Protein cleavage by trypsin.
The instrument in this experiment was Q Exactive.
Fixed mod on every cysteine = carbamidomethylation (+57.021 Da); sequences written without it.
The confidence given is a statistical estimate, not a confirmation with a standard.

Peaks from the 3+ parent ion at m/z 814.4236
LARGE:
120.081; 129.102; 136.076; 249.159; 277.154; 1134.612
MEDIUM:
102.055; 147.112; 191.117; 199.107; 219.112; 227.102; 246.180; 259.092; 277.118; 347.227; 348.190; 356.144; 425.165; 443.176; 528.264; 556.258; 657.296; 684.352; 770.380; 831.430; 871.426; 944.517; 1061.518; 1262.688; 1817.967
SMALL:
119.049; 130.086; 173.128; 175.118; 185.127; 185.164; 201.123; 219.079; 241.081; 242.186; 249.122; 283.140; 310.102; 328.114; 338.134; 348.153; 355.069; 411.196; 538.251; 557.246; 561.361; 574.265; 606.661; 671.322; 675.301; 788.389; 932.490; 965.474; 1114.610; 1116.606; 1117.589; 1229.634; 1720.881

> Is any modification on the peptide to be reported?
Modifications to report: none.

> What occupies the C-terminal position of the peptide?
Lysine, K.

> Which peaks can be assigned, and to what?
147.112 is y1, 246.180 is y2, 347.227 is y3, 561.361 is y5, 1134.612 is y10, 1817.967 is y16, 277.154 is b2, 348.190 is b3, 129.102 is y1-H2O, 130.086 is y1-NH3, 1116.606 is y10-H2O, 1117.589 is y10-NH3, 249.159 is a2, 173.128 is int. SL-CO, 185.127 is int. LA, 191.117 is int. AF-CO, 199.107 is int. EP-CO, 201.123 is int. SL, 219.112 is int. AF, 227.102 is int. EP, 241.081 is int. EE-H2O, 242.186 is int. LK, 249.122 is int. FE-CO, 259.092 is int. EE, 277.118 is int. FE, 283.140 is int. PGQ, 338.134 is int. EPE-H2O, 348.153 is int. AFE, 356.144 is int. EPE, 411.196 is int. PGQQ, 443.176 is int. PEES, 556.258 is int. PEESL, 684.352 is int. PEESLK, 102.055 is imm. E, 120.081 is imm. F, 136.076 is imm. Y

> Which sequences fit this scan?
{"YLAFEPEESLKPGQQYTITVK": "almost certain"}

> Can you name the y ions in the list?
y1, y2, y3, y5, y10 and y16.